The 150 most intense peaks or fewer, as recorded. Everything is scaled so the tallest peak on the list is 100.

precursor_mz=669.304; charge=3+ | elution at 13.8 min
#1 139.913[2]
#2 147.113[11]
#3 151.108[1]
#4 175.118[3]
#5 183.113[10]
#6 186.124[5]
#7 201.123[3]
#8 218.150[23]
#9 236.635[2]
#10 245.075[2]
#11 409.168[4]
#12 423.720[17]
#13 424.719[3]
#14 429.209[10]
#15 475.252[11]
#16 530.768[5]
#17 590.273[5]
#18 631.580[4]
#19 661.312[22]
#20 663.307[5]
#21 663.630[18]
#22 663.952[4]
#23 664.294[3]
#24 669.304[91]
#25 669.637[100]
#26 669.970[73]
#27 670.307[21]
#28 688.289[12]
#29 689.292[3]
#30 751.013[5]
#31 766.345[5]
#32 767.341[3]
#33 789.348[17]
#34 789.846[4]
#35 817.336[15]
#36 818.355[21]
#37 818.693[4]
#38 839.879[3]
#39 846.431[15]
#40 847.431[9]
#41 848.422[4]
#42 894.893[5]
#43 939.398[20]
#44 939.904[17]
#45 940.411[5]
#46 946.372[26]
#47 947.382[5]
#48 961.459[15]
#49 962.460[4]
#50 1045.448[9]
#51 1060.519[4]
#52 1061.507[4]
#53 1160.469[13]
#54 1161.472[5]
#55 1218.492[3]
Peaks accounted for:
669.637: parent(3+) 13C
669.304: parent(3+)
669.970: parent(3+) 13C2
946.372: b10
218.150: y2
661.312: y7
670.307: parent(3+) 13C3
939.398: y20(2+)
663.630: parent-17(3+)
423.720: y9(2+)
939.904: y20(2+) 13C
789.348: y16(2+)
846.431: y9
817.336: b9
961.459: y10
1160.469: b12
688.289: b8
147.113: y1
475.252: y5
429.209: b5
1045.448: b11
847.431: y9 13C
590.273: y6
940.411: y20(2+) 13C2
186.124: b2
1161.472: b12 13C
947.382: b10 13C
530.768: y11(2+)
962.460: y10 13C
789.846: y16(2+) 13C
1060.519: y11
409.168: b9(2+)
689.292: b8 13C
201.123: y2-17
245.075: int. DE
Best candidate: KGAGDGSDEEVDGKADGAEAK
Assignment confidence: almost certain
PTMs: none
Chemical formula: C79H128N24O37
Theoretical neutral mass: 2004.8872 Da
Bonds covered: 13 of 20
Protein match: Myosin-9 (MYH9, P35579)
Protein positions: 1937-1957
Observed mass: 2004.890 Da

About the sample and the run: Derived from Homo sapiens. Experimental condition: material: peripheral blood mononuclear cell nuclear extract; treatment: none (nuclear proteome); extract: nuclear extract, FASP digest; method: label-free, SAX fractionation; fraction: SAX pH 3. Digest: trypsin. The data were collected using HCD fragmentation.